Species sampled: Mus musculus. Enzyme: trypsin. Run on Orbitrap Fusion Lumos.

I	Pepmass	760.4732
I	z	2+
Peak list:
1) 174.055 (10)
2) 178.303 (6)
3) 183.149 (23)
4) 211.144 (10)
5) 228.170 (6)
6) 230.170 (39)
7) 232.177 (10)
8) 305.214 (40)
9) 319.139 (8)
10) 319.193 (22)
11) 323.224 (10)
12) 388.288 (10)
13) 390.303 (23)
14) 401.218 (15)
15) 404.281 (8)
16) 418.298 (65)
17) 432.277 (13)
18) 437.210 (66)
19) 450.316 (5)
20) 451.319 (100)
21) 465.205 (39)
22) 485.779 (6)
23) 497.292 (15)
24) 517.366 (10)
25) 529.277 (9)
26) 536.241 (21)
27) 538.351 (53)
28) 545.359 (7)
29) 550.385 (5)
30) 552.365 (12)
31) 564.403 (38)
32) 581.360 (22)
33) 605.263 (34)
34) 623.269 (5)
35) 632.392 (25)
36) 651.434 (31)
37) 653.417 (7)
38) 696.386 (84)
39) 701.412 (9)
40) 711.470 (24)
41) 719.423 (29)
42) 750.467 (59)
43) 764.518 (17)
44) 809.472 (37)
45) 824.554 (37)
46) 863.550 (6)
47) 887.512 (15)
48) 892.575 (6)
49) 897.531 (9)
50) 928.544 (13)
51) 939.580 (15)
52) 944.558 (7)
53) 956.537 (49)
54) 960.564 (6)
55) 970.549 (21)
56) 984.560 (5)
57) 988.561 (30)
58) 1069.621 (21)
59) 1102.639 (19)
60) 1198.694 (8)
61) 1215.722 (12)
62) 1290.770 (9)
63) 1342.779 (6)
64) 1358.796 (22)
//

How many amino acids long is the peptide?
Number of residues: 7.

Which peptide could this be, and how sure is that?
* (+304.21)-LYN(+0.98)LFLK(+304.21) - 0.99

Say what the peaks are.
y1+ +K(+304.21): 451.319
y2+ +L: 564.403
y3+ +F: 711.470
y4+ +L: 824.554
y5+ +N(+0.98): 939.580
y6+ +Y: 1102.639
b1+ +(+304.21)-L: 418.298
b2+ +Y: 581.360
b3+ +N(+0.98): 696.386
b4+ +L: 809.472
b5+ +F: 956.537
b6+ +L: 1069.621
a1+: 390.303
a5+: 928.544
whole tag: 305.214

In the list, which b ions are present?
b1, b2, b3, b4, b5 and b6.

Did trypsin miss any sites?
None present.

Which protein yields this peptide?
Succinate--CoA ligase [ADP-forming] subunit beta, mitochondrial (Sucla2, Q9Z2I9), residues 243 to 249.